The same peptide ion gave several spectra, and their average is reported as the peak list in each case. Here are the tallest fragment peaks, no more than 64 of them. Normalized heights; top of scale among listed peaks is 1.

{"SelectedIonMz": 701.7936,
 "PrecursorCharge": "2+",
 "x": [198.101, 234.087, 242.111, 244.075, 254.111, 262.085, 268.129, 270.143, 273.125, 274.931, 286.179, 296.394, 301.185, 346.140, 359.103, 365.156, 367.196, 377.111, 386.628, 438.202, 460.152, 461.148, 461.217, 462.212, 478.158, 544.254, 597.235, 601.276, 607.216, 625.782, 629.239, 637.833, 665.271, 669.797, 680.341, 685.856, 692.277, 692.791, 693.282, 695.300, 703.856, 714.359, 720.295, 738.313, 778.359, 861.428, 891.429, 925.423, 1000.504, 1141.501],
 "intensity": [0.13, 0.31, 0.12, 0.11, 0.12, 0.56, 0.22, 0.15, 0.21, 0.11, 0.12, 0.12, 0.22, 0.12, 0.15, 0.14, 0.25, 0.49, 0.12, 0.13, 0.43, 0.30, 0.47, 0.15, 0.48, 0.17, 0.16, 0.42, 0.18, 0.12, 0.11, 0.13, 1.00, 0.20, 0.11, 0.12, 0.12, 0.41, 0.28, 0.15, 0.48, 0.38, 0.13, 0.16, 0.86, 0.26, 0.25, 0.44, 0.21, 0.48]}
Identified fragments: y_3 +GPK = 301.185, y_4 +C[Carbamidomethyl] = 461.217, y_6 +GM[Oxidation] = 665.271, y_7 +L = 778.359, y_8 +F = 925.423, y_10 +DT = 1141.501, b_2 +C[Carbamidomethyl]T = 262.085, b_3 +D = 377.111, b_4 +T = 478.158, b_6 +FL = 738.313, y_5-CH4SO = 544.254, y_6-CH4SO = 601.276, y_7-CH4SO = 714.359, y_8-CH4SO = 861.428, b_2-H2O = 244.075, b_3-H2O = 359.103, b_4-H2O = 460.152, b_5-H2O = 607.216, b_6-H2O = 720.295, a_2 = 234.087, prec-CH4SO²⁺ = 669.797, prec-H2O²⁺ = 692.791, prec-NH3²⁺ = 693.282
ID: C[Carbamidomethyl]TDTFLGM[Oxidation]C[Carbamidomethyl]GPK
Match confidence: 99%
Modifications: carbamidomethylation on C1, oxidation on M8 and carbamidomethylation on C9
Formula: C57H91N15O20S3
Intensity explained: 66%
Bonds covered: 7 of 11
Species: Zea mays

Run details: This one is from Zea mays. Fragmentation was done with CID.